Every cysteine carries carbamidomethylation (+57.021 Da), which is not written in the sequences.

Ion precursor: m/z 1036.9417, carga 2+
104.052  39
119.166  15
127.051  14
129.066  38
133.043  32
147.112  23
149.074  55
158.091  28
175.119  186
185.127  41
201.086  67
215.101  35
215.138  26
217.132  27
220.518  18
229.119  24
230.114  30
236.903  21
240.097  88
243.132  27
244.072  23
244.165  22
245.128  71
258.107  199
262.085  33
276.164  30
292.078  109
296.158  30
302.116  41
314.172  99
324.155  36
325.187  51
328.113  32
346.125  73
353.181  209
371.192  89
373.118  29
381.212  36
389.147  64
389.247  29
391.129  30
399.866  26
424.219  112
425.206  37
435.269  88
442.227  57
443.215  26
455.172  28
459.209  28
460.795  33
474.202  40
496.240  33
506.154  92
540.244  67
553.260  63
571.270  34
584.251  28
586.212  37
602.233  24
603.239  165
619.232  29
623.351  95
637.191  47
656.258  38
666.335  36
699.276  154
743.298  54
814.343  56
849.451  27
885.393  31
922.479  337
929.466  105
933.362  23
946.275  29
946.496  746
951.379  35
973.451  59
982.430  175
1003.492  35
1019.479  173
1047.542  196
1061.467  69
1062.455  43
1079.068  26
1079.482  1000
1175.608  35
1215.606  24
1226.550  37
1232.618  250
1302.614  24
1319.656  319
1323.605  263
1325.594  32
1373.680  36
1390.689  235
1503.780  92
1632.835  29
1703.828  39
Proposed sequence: MCTEDLPFPPAASCDSFK - very high
Modifications: only the fixed ones
Theoretical neutral mass: 2071.8689 Da
Error: -0.0 ppm
Explained intensity: 31%
Bond coverage: 11 of 17
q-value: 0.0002
Order not fixed by the main ion series: M1-C2, T3-D5, P10-A11, S13-C14, S16-F17
Identified fragments: imm M 104.052; imm C(cam) 133.043; y1 147.112; internal AAS 230.114; b2 292.078; internal TED-H2O 328.113; internal TED 346.125; internal CTE-H2O 373.118; y3 381.212; internal CTE 391.129; internal PPAAS 424.219; internal TEDL 459.209; y4 496.240; internal CTED 506.154; y10^2 540.244; internal PPAASC 584.251; b5 637.191; y6 743.298; y7 814.343; y9 982.430; y10-H2O 1061.467; y10-NH3 1062.455; y10 1079.482; y11 1226.550; y12 1323.605
Further peaks fit a co-eluting peptide: EQLAELASGQTPPESFLTR (2+), giving y1 175.119; b2 258.107; y2 276.164; b3 371.192; y3 389.247; b4 442.227; b5 571.270; y5 623.351; y7 849.451; y8 946.496; y9 1047.542; y10 1175.608; y11 1232.618; y12 1319.656; y13 1390.689; y14 1503.780

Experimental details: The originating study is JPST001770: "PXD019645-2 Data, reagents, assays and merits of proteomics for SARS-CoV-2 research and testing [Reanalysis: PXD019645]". The proteins had been digested by trypsin. Spectra from Orbitrap Fusion Lumos.